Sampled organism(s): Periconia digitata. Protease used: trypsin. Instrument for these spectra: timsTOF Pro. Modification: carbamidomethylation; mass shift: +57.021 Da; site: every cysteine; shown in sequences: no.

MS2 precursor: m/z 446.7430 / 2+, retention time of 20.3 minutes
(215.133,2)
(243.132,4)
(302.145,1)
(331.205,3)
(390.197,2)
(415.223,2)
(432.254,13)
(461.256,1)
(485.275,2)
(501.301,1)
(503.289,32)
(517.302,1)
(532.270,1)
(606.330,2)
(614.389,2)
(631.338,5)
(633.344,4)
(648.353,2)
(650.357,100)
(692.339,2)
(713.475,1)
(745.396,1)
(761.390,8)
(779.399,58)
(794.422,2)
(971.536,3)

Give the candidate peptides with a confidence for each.
IEFATVGR
Conf.: 99%

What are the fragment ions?
243.132	b_2
331.205	y_3
390.197	b_3
415.223	y_4-NH3
432.254	y_4
485.275	y_5-H2O
503.289	y_5
650.357	y_6
761.390	y_7-H2O
779.399	y_7

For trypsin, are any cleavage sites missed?
None.

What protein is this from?
Proteasome subunit alpha type (PDIGIT_LOCUS4998, A0A9W4U9R2), residues 210 to 217.

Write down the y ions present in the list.
y3, y4, y5, y6 and y7.

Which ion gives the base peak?
m/z 650.357 represents y_6, namely the last 6 residues (FATVGR), charge 1+.